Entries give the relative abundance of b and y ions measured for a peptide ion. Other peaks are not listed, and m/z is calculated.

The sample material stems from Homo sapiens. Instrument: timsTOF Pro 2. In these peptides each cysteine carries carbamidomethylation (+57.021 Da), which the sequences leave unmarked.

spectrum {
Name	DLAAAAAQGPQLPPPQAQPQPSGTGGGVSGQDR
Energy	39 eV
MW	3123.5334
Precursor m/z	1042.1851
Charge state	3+
ProductMz             Relative intensity    label
300.155               0.27                  b3
371.193               0.37                  b4
442.230               0.64                  b5
513.267               0.29                  b6
587.776               0.49                  y13^2
700.332               0.55                  y15^2
712.362               0.48                  b8
769.384               0.32                  b9
832.391               0.23                  y9
933.438               0.24                  y10
960.962               0.29                  y20^2
1009.488              1.00                  y21^2
1107.579              0.24                  b12
1130.059              0.47                  y23^2
1174.545              0.27                  y13
1342.163              0.12                  y28^2
}

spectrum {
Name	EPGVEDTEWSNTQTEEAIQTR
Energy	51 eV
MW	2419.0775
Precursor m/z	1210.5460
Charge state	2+
ProductMz             Relative intensity    label
383.193               0.58                  b4
404.225               0.80                  y3
517.309               0.83                  y4
588.346               0.91                  y5
728.310               0.24                  b7
846.432               0.70                  y7
857.352               1.00                  b8
1043.432              0.31                  b9
1075.538              0.65                  y9
1290.628              0.52                  y11
1377.661              0.43                  y12
}

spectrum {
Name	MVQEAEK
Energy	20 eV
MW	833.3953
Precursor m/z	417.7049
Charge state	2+
ProductMz             Relative intensity    label
231.116               0.11                  b2
276.155               0.09                  y2
347.193               0.08                  y3
359.175               0.08                  b3
476.235               0.31                  y4
488.217               0.08                  b4
559.254               0.07                  b5
604.294               1.00                  y5
688.297               0.09                  b6
703.362               0.64                  y6
}

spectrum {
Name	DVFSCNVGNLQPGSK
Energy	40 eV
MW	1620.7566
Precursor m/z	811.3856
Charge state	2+
ProductMz             Relative intensity    label
234.145               0.26                  y2
362.171               0.18                  b3
388.219               1.00                  y4
449.203               0.24                  b4
516.278               0.23                  y5
629.362               0.15                  y6
723.277               0.19                  b6
743.405               0.13                  y7
800.426               0.16                  y8
822.345               0.16                  b7
879.367               0.12                  b8
899.495               0.08                  y9
993.409               0.17                  b9
1013.537              0.19                  y10
1106.494              0.10                  b10
1173.568              0.18                  y11
1234.552              0.04                  b11
1260.600              0.19                  y12
1407.669              0.05                  y13
}